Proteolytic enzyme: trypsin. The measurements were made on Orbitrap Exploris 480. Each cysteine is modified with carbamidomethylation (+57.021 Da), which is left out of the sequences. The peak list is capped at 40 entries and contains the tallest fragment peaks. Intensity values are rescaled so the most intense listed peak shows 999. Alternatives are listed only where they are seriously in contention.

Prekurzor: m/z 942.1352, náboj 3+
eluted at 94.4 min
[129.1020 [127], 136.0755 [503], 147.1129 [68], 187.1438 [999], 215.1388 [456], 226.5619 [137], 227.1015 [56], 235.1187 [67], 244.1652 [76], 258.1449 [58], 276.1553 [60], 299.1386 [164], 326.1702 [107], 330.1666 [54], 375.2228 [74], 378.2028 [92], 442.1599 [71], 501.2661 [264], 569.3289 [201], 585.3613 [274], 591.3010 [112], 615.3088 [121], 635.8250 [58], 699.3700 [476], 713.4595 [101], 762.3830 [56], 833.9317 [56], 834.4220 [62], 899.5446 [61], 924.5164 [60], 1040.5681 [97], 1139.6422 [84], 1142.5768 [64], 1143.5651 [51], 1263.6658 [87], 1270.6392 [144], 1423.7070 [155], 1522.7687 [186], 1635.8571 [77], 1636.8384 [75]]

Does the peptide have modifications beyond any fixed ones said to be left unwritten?
Yes. Reportable: oxidation on M8.

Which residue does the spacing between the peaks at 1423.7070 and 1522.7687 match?
Gap: 99.0617 | Match: valine (V) | Residue mass: 99.0684

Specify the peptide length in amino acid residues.
It contains 23 residues.

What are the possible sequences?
{"TIYYDTLM[Oxidation]TAIVCSNYWKPIVEK": "secure, 99%"}

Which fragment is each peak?
m/z 147.1129: y1
m/z 276.1553: y2
m/z 375.2228: y3
m/z 585.3613: y5
m/z 713.4595: y6
m/z 899.5446: y7
m/z 1263.6658: y10
m/z 1423.7070: y11
m/z 1522.7687: y12
m/z 1635.8571: y13
m/z 1142.5768: y19^2+
m/z 215.1388: b2
m/z 378.2028: b3
m/z 129.1020: y1-H2O
m/z 258.1449: y2-H2O
m/z 187.1438: a2
m/z 330.1666: internal DTL
m/z 442.1599: internal YYD
m/z 136.0755: immonium Y